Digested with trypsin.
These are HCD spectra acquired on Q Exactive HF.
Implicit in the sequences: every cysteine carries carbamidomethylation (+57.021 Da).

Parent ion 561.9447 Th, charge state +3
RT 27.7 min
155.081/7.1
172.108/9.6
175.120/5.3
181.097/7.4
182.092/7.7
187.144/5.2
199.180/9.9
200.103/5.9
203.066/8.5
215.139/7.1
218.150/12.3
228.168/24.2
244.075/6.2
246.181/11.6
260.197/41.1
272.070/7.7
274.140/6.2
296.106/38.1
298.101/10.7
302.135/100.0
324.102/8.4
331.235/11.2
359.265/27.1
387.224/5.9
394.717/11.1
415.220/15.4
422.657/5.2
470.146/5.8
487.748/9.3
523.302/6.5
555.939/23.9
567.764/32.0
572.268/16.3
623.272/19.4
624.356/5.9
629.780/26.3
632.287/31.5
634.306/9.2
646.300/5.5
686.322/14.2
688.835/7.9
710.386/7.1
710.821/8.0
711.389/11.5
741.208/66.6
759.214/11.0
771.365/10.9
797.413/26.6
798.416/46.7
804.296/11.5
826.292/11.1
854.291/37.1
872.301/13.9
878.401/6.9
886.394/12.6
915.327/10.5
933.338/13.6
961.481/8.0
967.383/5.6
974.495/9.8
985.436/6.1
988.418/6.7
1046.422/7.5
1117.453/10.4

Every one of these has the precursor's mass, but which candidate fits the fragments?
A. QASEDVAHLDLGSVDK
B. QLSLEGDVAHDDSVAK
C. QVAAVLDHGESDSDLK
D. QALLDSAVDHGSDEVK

The answer is D, QALLDSAVDHGSDEVK.

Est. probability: 0.99
Labelled peaks: 629.78 [y12 2+] | 555.94 [precursor-H2O 3+] | 572.27 [y11 2+] | 686.32 [y13 2+] | 886.39 [y8] | 246.18 [y2] | 771.37 [y7] | 172.11 [a2] | 634.31 [y6] | 710.82 [b14-H2O 2+] | 182.09 [b2-H2O] | 200.10 [b2] | 646.30 [b13-H2O 2+]